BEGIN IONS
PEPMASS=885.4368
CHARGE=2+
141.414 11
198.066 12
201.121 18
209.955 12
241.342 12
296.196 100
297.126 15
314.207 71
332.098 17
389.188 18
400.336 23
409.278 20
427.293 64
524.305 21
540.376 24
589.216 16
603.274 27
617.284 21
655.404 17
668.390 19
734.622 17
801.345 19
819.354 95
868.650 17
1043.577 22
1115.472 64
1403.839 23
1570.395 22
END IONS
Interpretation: ISLLLDPGSFVESDMF (good)
Chemical formula: C81H124N16O26S; Calculated monoisotopic mass: 1768.8593 Da; Precursor mass error: -0.2 ppm; Intensity explained: 51%; Bonds covered: 7 of 15; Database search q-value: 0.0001; From protein: Propionyl-CoA carboxylase beta chain, mitochondrial (PCCB, P05166); Protein positions: 70-85; Species: Homo sapiens; Observed mass: 1768.859 Da
Matched peaks:
m/z 297.126: y2
m/z 1115.472: y10
m/z 201.121: b2
m/z 314.207: b3
m/z 427.293: b4
m/z 540.376: b5
m/z 655.404: b6
m/z 1043.577: b10
m/z 296.196: b3-H2O
m/z 409.278: b4-H2O

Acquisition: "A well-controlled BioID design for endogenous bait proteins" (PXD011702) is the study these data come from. Biological source: Homo sapiens. Experimental condition: strain: HCT116; material: cells; treatment: doxorubicin and biotin; dose: doxorubicin 1 µM; biotin 50 µM; time: 24 h; medium: McCoy's 5A with dialyzed FBS; extract: streptavidin enrichment of biotinylated proteins. Proteolysis was carried out with trypsin. Spectrometer: Q Exactive. Fragment m/z values are singly charged equivalents where a charge could be assigned, and as recorded otherwise.